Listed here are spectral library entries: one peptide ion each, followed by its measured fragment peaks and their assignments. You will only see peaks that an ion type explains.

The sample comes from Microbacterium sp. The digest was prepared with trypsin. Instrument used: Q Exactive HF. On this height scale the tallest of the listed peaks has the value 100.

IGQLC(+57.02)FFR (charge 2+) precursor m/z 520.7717
{927.450, 22} <y7>
{910.432, 5} <y7-NH3>
{870.427, 4} <y6>
{742.372, 18} <y5>
{629.287, 17} <y4>
{469.258, 7} <y3>
{322.188, 5} <y2>
{305.163, 2} <y2-NH3>
{299.172, 10} <b3>
{271.178, 2} <a3>
{186.088, 5} <int. GQ>
{175.119, 11} <y1>
{171.113, 7} <b2>
{158.093, 2} <y1-NH3>
{143.118, 3} <a2>
{133.043, 2} <immonium C(cam)>
{120.081, 4} <immonium F>
{101.071, 19} <immonium Q>
{86.097, 100} <immonium L/I>
{84.045, 7} <immonium Q-NH3>
Probability: 99%

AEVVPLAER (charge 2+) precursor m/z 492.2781
{783.471, 19} <y7>
{684.402, 20} <y6>
{585.335, 100} <y5>
{568.309, 4} <y5-NH3>
{488.281, 4} <y4>
{411.223, 1} <int. PLAE>
{375.198, 4} <y3>
{358.173, 1} <y3-NH3>
{300.155, 46} <b3>
{293.171, 1} <y5++>
{287.135, 1} <y2-NH3>
{282.181, 4} <int. PLA>
{272.161, 7} <a3>
{211.144, 5} <int. PL>
{201.087, 98} <b2>
{199.144, 4} <int. VV>
{183.150, 4} <int. PL-CO>
{175.119, 19} <y1>
{173.092, 34} <a2>
{171.149, 11} <int. VV-CO>
{158.092, 1} <y1-NH3>
{112.088, 1} <immonium R-NH3>
{102.055, 10} <immonium E>
{86.097, 10} <immonium L/I>
{84.045, 2} <immonium E-H2O>
{72.081, 33} <immonium V>
{70.066, 7} <immonium P>
Probability: 99%